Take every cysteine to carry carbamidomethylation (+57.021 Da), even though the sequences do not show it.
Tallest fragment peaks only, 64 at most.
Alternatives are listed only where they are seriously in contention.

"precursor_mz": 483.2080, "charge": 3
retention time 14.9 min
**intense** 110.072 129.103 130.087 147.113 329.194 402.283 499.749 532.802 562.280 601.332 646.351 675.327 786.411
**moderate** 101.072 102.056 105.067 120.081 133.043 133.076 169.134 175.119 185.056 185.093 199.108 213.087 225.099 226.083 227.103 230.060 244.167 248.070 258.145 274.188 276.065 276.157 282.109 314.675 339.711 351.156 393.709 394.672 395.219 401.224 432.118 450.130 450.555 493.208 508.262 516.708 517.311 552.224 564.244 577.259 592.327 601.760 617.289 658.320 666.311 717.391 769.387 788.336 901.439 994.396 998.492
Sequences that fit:
- CDSSPDS(-h2o)AEDVRK (0.90)
Elemental formula: C56H90N18O25S
Theoretical neutral mass: 1446.6045 Da
Precursor error: -1.6 ppm
Neutral mass: 1446.602 Da
Order not fixed by the main ion series: C1-D2, V11-R12
Explained peaks:
102.056	E immonium
129.103	y1-H2O
130.087	y1-NH3
133.043	a1
147.113	y1
248.070	a2
276.065	b2
282.109	int PDS(-h2o)
314.675	y5-H2O^2
393.709	y7^2
402.283	y3
432.118	b4-H2O
450.130	b4
499.749	y9^2
517.311	y4
646.351	y5
717.391	y6
769.387	y7-NH3
786.411	y7
901.439	y8
998.492	y9

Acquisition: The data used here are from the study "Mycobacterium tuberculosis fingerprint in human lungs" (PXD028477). The study's record names Homo sapiens and Mycobacterium tuberculosis H37Rv. The sample was digested using trypsin. The instrument was Q Exactive HF-X.